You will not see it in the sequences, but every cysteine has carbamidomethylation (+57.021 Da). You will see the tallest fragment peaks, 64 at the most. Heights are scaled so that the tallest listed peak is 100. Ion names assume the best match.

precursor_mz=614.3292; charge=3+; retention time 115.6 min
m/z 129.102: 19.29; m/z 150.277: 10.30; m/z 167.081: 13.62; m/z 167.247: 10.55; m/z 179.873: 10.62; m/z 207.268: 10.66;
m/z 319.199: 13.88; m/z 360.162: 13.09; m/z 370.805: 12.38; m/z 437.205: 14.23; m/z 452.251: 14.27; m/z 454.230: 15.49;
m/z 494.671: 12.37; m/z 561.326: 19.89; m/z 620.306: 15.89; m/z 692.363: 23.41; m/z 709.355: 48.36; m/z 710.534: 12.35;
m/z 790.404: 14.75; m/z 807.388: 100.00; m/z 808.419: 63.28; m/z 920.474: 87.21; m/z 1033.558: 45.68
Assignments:
  129.102 y1-H2O
  319.199 y3
  360.162 internal LDM
  437.205 b4-NH3
  452.251 internal PVPSA
  454.230 b4
  561.326 y5
  620.306 b6-H2O
  692.363 y6
  709.355 b7
  790.404 b8-H2O
  807.388 y7
  808.419 b8
  920.474 y8
  1033.558 y9
Ranked matches:
- QEPVPSAVILDMLETAK - 0.99
Mods: none | Monoisotopic mass: 1839.9652 Da | Mass error: +0.3 ppm | Matched intensity: 85% | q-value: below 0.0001 | From protein: Putative NAD(P)H nitroreductase YfhC (yfhC, O31571) | Residues: 28-44

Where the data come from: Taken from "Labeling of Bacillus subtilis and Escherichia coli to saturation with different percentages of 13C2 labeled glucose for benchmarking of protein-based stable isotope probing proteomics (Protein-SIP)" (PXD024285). Species in the dataset: Escherichia coli and Bacillus subtilis subsp. subtilis 6051-HGW. Conditions of this sample: strain: ATCC 6051; material: cells; medium: Bacillus minimal medium with glucose; treatment: glucose-2-13C labeling; dose: 0% 13C2 glucose (natural abundance). Cleaved with trypsin. Fragmentation by HCD; spectra measured on Q Exactive Plus.